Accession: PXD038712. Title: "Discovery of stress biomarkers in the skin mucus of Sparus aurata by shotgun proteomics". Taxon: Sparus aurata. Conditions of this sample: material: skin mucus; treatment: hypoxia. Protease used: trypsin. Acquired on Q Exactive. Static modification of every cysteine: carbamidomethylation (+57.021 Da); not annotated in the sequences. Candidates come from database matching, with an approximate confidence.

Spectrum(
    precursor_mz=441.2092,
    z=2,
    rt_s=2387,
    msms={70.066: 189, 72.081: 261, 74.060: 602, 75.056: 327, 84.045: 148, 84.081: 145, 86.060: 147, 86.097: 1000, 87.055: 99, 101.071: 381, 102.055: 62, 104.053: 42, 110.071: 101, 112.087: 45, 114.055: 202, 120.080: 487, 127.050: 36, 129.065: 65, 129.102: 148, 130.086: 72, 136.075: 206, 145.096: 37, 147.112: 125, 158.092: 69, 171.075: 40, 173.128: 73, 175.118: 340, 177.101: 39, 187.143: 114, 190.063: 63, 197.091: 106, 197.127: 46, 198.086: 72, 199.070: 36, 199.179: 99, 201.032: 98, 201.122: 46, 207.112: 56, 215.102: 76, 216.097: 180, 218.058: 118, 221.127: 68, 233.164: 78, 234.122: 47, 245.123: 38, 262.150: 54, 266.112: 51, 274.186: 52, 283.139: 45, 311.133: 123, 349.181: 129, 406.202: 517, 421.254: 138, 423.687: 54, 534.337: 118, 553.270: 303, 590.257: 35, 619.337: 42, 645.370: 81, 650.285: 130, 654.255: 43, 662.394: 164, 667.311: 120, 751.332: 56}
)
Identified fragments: y1 175.118, y2 262.150, y3 349.181, y4 406.202, y5 553.270, y6 667.311, b1 114.055, b2 215.102, y1-NH3 158.092, y2-NH3 245.123, y6-NH3 650.285, y7-NH3 751.332, b2-H2O 197.091, b3-H2O 311.133, a1 86.060, immonium T 74.060, immonium N 87.055, immonium R-NH3 112.087, immonium F 120.080
Peptide: [Acetyl]-ATNFGSSR (99%)
Modifications: acetylation on the N-terminus; Elemental formula: C36H56N12O14; Bonds covered: 7 of 7; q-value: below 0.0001; From protein: AIG1-type G domain-containing protein (A0A671V8N3); Protein positions: 2-9; Species: Sparus aurata; Observed mass: 880.404 Da; Residues the ladder does not order: none